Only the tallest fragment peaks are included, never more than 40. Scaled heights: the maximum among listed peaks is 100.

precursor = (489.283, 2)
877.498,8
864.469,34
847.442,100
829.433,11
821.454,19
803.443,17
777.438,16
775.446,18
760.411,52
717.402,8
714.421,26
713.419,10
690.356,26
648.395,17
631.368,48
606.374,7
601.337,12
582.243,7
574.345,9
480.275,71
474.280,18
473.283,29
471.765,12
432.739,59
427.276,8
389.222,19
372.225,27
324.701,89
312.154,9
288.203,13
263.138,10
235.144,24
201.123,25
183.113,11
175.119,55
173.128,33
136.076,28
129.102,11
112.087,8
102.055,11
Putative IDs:
1. LSEGFRLR 99%
Formula: C43H72N14O12 | Share of listed intensity explained: 75% | Bonds covered: 5 of 7 | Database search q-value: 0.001 | Protein's organism: Akkermansia muciniphila | Cleavage: one end was not made by the enzyme | Order taken from the database: G4-R6
Fragment annotation: 102.06 (immonium E); 112.09 (immonium R-NH3); 173.13 (a2); 175.12 (y1); 183.11 (b2-H2O); 201.12 (b2); 288.20 (y2); 312.15 (b3-H2O); 324.70 (y5 2+); 389.22 (y6 2+); 427.28 (y3-NH3); 432.74 (y7 2+); 474.28 (int(GFRL)); 480.28 (prec-H2O 2+); 574.35 (y4-NH3); 631.37 (y5-NH3); 648.40 (y5); 690.36 (b6); 760.41 (y6-NH3); 775.45 (a7); 777.44 (y6); 803.44 (b7); 847.44 (y7-NH3); 864.47 (y7)

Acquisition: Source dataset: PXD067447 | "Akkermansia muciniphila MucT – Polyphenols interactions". Biological source: Akkermansia muciniphila ATCC BAA-835. Experimental condition: strain: MucT (ATCC BAA-835); material: cells; medium: basal medium; treatment: vehicle control; time: 12 h. The digest was prepared with trypsin. Spectra were acquired by HCD fragmentation; the instrument was Orbitrap Exploris 480.